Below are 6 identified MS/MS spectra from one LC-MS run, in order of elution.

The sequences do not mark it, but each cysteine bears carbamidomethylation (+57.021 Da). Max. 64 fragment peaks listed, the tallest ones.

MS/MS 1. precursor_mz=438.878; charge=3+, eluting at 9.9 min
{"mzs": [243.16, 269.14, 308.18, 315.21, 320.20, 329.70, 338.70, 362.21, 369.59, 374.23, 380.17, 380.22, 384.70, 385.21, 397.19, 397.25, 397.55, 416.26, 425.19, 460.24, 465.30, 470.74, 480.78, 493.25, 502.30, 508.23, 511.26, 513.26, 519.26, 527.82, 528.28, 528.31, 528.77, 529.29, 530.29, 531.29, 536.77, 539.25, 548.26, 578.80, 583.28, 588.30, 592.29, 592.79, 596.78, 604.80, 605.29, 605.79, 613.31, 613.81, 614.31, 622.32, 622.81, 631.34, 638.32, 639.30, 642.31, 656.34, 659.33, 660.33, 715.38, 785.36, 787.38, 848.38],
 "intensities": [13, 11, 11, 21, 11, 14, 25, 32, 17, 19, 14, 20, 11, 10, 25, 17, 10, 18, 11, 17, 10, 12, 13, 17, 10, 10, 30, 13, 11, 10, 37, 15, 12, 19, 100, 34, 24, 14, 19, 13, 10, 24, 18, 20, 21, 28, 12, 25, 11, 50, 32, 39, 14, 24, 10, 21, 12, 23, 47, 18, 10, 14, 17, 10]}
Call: ASRTNEQMHQL
Chance of being right: 0.99
Calculated monoisotopic mass: 1313.6146 Da; Backbone bonds with an ion: 9 of 10; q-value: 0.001; Precursor neutral mass: 1313.612 Da; Stretches of unproven order: H9-Q10
Marked peaks: {"y2-NH3": 243.16, "b3": 315.21, "y3": 397.19, "b4": 416.26, "y4-NH3": 511.26, "y4": 528.28, "b5": 530.29, "b5 13C": 531.29, "y9++": 578.80, "b10++": 592.29, "y10++": 622.32, "y5": 656.34, "b6": 659.33, "b6 13C": 660.33, "y6": 785.36, "b7": 787.38}

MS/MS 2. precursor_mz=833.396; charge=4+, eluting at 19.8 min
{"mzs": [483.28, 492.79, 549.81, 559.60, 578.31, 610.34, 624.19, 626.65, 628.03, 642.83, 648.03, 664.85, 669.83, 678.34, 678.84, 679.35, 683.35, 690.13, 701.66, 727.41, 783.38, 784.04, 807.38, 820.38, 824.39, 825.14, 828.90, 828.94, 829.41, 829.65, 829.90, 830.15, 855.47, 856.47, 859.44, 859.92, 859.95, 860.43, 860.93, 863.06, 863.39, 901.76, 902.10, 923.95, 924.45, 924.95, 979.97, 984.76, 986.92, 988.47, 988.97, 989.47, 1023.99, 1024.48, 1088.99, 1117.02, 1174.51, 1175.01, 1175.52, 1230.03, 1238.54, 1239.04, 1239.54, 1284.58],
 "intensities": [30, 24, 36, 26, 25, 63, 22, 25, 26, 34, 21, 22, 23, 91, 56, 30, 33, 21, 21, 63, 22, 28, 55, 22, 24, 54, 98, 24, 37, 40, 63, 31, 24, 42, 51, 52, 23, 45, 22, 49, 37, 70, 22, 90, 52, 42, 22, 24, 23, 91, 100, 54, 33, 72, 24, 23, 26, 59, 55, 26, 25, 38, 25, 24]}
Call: EKGLAEVQQDGEAEEGATSDGEKKREGVTPW
Chance of being right: 0.90
Calculated monoisotopic mass: 3329.5648 Da; Backbone bonds with an ion: 10 of 30; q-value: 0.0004; Precursor neutral mass: 3329.555 Da; Stretches of unproven order: E1-E6, G16-W31
Marked peaks: {"b10++": 549.81, "b11++": 578.31, "b12++": 642.83, "b13++": 678.34, "y19+++": 683.35, "b7": 727.41, "b15++": 807.38, "prec-H2O++++": 828.90, "b8": 855.47, "y16++": 859.92, "y25+++": 902.10, "y17++": 923.95, "y18++": 988.47, "y19++": 1024.48, "y20++": 1088.99, "y21++": 1117.02, "y22++": 1175.01, "y23++": 1239.04, "b12": 1284.58}

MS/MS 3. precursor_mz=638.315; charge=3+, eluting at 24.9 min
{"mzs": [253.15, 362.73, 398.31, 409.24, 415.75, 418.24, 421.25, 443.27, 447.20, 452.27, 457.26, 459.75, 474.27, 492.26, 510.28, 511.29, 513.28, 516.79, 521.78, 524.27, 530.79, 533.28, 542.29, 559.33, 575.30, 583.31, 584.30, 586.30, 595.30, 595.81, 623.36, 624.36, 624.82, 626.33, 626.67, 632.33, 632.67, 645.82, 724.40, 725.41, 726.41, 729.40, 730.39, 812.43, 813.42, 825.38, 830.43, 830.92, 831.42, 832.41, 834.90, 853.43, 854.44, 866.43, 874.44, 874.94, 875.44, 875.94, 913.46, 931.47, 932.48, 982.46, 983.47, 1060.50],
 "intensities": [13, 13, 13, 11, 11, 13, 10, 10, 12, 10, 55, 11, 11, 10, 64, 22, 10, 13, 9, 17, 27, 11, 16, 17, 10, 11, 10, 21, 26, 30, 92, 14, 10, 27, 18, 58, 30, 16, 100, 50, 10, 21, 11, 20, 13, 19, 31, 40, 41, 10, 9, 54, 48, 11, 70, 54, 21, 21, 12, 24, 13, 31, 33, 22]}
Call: VKGLSEDTTEETLKESF
Chance of being right: 0.99
Calculated monoisotopic mass: 1911.9313 Da; Backbone bonds with an ion: 10 of 16; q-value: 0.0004; Precursor neutral mass: 1911.923 Da; Stretches of unproven order: V1-L4, S5-D7, K14-E15
Marked peaks: {"y2": 253.15, "y6++": 362.73, "b4": 398.31, "b8++": 415.75, "y4": 510.28, "y4 13C": 511.29, "b10-H2O++": 521.78, "b10++": 530.79, "y9++": 542.29, "b11-H2O++ or a6": 586.30, "b11++": 595.30, "y5": 623.36, "y5 13C": 624.36, "prec-H2O+++": 632.33, "b12++": 645.82, "y6": 724.40, "y6 13C": 725.41, "b7": 729.40, "b7 13C": 730.39, "b8-H2O": 812.43, "b8-H2O 13C": 813.42, "b8": 830.43, "b15++": 830.92, "y7": 853.43, "b16++": 874.44, "b9-H2O": 913.46, "b9": 931.47, "b9 13C": 932.48, "y8": 982.46, "b10": 1060.50}

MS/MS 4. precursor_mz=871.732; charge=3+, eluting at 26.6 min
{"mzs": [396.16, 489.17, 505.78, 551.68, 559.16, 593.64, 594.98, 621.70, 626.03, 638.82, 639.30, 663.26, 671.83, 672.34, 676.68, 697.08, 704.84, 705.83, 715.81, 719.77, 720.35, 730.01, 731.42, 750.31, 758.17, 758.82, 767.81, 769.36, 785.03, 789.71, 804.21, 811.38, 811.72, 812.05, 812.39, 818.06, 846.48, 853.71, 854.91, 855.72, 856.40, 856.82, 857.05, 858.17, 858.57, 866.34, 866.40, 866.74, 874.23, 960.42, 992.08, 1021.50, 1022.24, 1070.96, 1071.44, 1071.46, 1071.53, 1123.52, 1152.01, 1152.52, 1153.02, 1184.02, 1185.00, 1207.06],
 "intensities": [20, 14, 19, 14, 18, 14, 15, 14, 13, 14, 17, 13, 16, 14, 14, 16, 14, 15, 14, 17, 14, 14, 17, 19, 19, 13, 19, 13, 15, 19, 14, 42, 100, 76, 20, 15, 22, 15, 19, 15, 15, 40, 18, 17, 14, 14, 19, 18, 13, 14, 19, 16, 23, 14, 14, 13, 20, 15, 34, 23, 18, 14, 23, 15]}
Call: FVGGIKEDTEEHHLRDYFEEY
Chance of being right: 0.99
Calculated monoisotopic mass: 2612.1819 Da; Backbone bonds with an ion: 10 of 20; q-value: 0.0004; Precursor neutral mass: 2612.174 Da; Stretches of unproven order: F1-V2, G3-E7, T9-E10, H13-L14, R15-D16, Y17-E19
Marked peaks: {"b12++": 671.83, "y10++": 704.84, "b7": 731.42, "y5": 750.31, "y11++": 769.36, "b20+++": 811.72, "b8": 846.48, "y7": 1021.50, "b19++": 1152.01, "y19++": 1184.02}

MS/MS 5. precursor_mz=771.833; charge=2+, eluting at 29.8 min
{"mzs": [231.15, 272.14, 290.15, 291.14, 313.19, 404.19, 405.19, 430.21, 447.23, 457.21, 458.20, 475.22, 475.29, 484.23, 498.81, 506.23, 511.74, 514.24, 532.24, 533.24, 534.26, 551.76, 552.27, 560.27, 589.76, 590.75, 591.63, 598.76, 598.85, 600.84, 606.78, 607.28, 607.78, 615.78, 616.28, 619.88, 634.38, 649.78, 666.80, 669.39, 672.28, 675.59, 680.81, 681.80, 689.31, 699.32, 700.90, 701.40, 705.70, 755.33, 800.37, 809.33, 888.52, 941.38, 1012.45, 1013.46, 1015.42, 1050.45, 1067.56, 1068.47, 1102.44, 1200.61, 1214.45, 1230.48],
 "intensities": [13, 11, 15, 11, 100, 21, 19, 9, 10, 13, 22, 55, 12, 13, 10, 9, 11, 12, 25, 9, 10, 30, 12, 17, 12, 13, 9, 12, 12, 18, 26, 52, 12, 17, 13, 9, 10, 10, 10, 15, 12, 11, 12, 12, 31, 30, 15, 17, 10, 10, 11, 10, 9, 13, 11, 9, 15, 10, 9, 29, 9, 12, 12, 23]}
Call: SMANAGPNTNGSQFF
Chance of being right: 0.99
Calculated monoisotopic mass: 1541.6569 Da; Backbone bonds with an ion: 9 of 14; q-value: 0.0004; Precursor neutral mass: 1541.651 Da; Stretches of unproven order: S1-A3, P7-N8, N10-G11
Marked peaks: {"b3-H2O": 272.14, "b3": 290.15, "y2": 313.19, "b4": 404.19, "a5": 447.23, "b5-H2O": 457.21, "b5-NH3": 458.20, "b5": 475.22, "b6-H2O": 514.24, "b6": 532.24, "b6 13C": 533.24, "y6": 699.32, "y7": 800.37, "b10-NH3": 941.38, "b11": 1015.42, "y10-H2O": 1050.45, "y10": 1068.47, "b12": 1102.44, "b13": 1230.48}

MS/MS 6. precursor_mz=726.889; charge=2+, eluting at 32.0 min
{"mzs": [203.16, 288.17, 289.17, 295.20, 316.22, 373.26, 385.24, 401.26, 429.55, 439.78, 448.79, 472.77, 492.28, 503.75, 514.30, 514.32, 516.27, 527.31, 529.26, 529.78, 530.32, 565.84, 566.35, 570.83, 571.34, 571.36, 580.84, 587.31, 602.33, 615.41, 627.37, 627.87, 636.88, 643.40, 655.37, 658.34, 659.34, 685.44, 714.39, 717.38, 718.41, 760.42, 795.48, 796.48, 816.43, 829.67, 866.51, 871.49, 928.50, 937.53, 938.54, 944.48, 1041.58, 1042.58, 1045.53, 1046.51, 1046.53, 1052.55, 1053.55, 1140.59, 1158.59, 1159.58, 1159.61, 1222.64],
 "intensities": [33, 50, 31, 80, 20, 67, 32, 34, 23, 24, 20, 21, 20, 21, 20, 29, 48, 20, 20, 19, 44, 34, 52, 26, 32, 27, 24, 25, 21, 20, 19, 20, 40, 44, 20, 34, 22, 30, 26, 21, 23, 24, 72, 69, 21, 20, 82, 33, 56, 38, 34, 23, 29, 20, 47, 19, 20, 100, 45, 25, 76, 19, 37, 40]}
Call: MVGLDAAGKTTILY
Chance of being right: 0.99
Calculated monoisotopic mass: 1451.7694 Da; Backbone bonds with an ion: 9 of 13; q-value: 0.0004; Precursor neutral mass: 1451.763 Da; Stretches of unproven order: M1-V2, G8-T10, L13-Y14
Marked peaks: {"a2": 203.16, "b3": 288.17, "y2": 295.20, "a4": 373.26, "b4": 401.26, "b10++": 472.77, "y4-NH3": 492.28, "b5": 516.27, "b6": 587.31, "b7": 658.34, "y7": 795.48, "y8": 866.51, "y9": 937.53, "b10": 944.48, "b11": 1045.53, "b11 13C": 1046.51, "y10": 1052.55, "y10 13C": 1053.55, "b12-H2O": 1140.59, "b12": 1158.59, "b12 13C": 1159.58, "y12": 1222.64}

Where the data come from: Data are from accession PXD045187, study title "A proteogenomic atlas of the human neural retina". organism=Homo sapiens. Experimental condition: material: neural retina; clinical group: healthy (no visual impairment). The enzyme used for digestion was chymotrypsin. Run on timsTOF Pro 2. MS2 resolution: low (0.5 m/z tolerance).